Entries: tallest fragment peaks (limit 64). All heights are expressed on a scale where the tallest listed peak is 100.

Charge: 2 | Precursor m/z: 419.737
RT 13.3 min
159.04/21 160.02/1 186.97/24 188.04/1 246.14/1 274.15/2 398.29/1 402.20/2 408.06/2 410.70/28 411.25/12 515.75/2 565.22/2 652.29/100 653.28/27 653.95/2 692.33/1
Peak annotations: 652.29: y6+, 186.97: b2+, 692.33: b7+, 159.04: a2+, 410.70: precursor-H2O++, 653.28: y6+ 13C
Proposed peptide: SVSTAVFK
Match probability: 70%

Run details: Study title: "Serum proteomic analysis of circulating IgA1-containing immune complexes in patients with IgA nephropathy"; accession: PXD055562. This sample is of Homo sapiens origin. Experimental condition: material: blood serum; extract: monomeric IgA1 fraction. Proteins were subjected to digestion with trypsin. Which instrument? LTQ Orbitrap Velos. Fragments were measured at unit resolution, so match them within 0.5 m/z.